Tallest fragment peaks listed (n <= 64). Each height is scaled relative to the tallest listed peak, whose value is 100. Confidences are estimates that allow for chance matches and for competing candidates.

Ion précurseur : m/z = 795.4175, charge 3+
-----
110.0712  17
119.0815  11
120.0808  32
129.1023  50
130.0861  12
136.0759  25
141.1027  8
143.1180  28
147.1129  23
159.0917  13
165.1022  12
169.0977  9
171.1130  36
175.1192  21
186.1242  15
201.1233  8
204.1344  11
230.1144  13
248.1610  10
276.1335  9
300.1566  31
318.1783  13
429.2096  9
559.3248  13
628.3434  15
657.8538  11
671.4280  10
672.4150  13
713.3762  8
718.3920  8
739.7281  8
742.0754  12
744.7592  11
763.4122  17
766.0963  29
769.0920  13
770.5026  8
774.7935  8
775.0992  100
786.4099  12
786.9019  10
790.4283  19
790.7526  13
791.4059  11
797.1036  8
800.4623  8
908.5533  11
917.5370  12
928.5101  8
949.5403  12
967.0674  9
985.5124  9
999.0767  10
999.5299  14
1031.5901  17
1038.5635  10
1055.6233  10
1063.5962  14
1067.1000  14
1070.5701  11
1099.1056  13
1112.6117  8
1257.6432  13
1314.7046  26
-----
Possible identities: {"TQK(cam)NLGNWKEEAQQLLQNGK": 0.85, "something else": 0.15}
Chemical formula: C102H166N32O34; Error: +2.6 ppm; Backbone bonds with an ion: 11 of 19; Source protein: Laminin subunit gamma-2 (LAMC2, Q13753); Location: 895-914; Neutral mass: 2383.231 Da; Order not shown by the fragments: T1-Q2, N4-N7, W8-K9, E10-A12, L16-Q17
Identified fragments: 129.1023 y1-H2O, 130.0861 y1-NH3, 147.1129 y1, 159.0917 imm. W, 186.1242 y2-H2O, 204.1344 y2, 230.1144 b2, 318.1783 y3, 429.2096 y4-NH3, 559.3248 y5, 672.4150 y6, 786.4099 y13 2+, 800.4623 y7, 928.5101 y8, 985.5124 y17 2+, 1257.6432 y11

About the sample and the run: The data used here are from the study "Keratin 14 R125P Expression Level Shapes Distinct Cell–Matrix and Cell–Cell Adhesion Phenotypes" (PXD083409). The sample comes from Homo sapiens. Sample conditions: material: integrin adhesion complexes from keratinocytes; time: 72 h culture; extract: DTBP-crosslinked integrin adhesion complex isolation, in-gel trypsin digestion. Digestion of the proteins employed trypsin. The mass spectrometer used for acquisition was Q Exactive HF.